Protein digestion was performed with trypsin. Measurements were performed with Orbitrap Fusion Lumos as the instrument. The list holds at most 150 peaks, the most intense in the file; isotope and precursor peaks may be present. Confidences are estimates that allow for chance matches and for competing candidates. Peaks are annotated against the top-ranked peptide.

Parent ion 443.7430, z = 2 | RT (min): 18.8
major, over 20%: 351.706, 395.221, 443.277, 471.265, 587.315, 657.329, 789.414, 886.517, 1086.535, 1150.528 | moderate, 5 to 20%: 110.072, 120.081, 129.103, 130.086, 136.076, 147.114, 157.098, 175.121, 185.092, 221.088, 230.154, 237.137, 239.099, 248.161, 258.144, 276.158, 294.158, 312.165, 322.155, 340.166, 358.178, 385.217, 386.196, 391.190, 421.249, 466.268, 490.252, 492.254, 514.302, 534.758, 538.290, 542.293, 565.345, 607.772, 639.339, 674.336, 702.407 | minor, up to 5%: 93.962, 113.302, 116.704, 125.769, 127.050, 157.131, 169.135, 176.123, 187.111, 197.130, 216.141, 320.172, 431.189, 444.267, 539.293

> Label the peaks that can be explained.
147.114 y1, 248.161 y2, 466.268 y4, 565.345 y5, 702.407 y6, 351.706 y6++, 789.414 y7, 395.221 y7++, 185.092 b2, 322.155 b3, 492.254 b5, 639.339 b6, 320.172 b6++, 129.103 y1-H2O, 130.086 y1-NH3, 230.154 y2-H2O, 157.098 a2, 294.158 a3, 110.072 immonium H, 120.081 immonium F

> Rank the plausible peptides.
PSHVAFTK
Confidence: confident, 99%

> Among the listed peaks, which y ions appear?
y1, y2, y4, y5, y6 and y7.

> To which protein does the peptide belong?
Heat shock 70 kDa protein cognate 5 (Hsc70-5, P29845), residues 87 to 94.